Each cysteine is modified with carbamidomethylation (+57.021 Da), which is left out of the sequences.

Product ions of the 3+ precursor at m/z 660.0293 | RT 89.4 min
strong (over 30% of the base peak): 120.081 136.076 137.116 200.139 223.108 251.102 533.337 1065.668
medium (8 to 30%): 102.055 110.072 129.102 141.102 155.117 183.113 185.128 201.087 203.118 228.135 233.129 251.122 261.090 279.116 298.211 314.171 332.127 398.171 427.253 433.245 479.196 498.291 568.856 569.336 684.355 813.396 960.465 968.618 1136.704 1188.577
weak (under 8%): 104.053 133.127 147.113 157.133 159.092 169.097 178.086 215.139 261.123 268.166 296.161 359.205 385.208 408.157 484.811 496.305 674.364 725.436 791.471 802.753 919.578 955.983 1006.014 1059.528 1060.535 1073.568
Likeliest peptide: SYFMEAIAPPLLQELKK, probability 0.90
Modifications: none | Chemical formula: C93H148N20O25S | Monoisotopic mass: 1977.0645 Da | Explained intensity: 63% | From protein: Fatty acid synthase (FASN, P49327) | Organism: Homo sapiens | Stretches of unproven order: S1-Y2, E5-I7, P10-K16
Marked peaks: 102.055 immonium E, 104.053 immonium M, 120.081 immonium F, 129.102 y1-H2O, 136.076 immonium Y, 141.102 int AP-CO, 147.113 y1, 157.133 int AI-CO, 169.097 int AP, 185.128 int AI, 201.087 int EA, 223.108 a2, 251.102 b2, 251.122 int FM-CO, 261.090 int ME, 279.116 int FM, 296.161 int EAI-H2O, 314.171 int EAI, 332.127 int MEA, 385.208 int EAIA, 398.171 b3, 408.157 int FME, 479.196 int FMEA, 484.811 y8(2+), 533.337 y9(2+), 568.856 y10(2+), 725.436 y13(2+), 968.618 y8, 1065.668 y9, 1136.704 y10

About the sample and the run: The sample was taken from Homo sapiens. Experimental condition: extract: whole proteome; method: triplex SILAC (light/medium/heavy), basic reversed-phase fractionation, Q Exactive; silac mix: light lenalidomide 1 uM, medium lenalidomide 10 uM, heavy DMSO; fraction: 04. How were the ions fragmented? By HCD.